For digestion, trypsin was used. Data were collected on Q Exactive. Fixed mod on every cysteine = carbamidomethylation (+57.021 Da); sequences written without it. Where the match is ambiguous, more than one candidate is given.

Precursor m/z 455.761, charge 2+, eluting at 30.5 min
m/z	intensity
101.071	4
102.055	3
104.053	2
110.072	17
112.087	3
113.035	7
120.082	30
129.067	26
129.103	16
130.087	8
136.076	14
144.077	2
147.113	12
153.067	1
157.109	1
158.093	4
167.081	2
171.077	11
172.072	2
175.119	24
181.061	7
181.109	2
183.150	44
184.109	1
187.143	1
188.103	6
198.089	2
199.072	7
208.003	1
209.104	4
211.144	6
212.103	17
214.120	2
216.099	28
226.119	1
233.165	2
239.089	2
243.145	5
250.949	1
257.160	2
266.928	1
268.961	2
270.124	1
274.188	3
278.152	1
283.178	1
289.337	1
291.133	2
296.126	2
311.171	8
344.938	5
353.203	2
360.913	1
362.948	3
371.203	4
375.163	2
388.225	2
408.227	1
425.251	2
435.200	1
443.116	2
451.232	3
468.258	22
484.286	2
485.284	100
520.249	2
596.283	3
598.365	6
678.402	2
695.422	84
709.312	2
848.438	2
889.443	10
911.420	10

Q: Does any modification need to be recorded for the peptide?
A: No, nothing to report.

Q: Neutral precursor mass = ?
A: M = (m/z − 1.00728) × 2 = 909.507 Da.

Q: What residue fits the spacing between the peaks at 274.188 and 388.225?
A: gap=114.037; residue=asparagine (N); residue mass=114.043

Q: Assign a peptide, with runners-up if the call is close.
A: TNPIPNVR, probability 99%

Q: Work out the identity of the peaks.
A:
485.284,y4
695.422,y6
183.150,int PI-28
216.099,b2
175.119,y1
468.258,y4-17
212.103,int NP
311.171,int PNV
199.072,b2-17
211.144,int PI
598.365,y5
188.103,a2
243.145,y4(2+)
371.203,y3-17
158.093,y1-17
112.087,imm. R-17
274.188,y2
198.089,b2-18
388.225,y3
296.126,b3-17
257.160,y2-17
214.120,int NV
678.402,y6-17
408.227,b4-18
184.109,int NP-28
157.109,y1-18

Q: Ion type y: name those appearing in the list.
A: y1, y2, y3, y4, y5 and y6.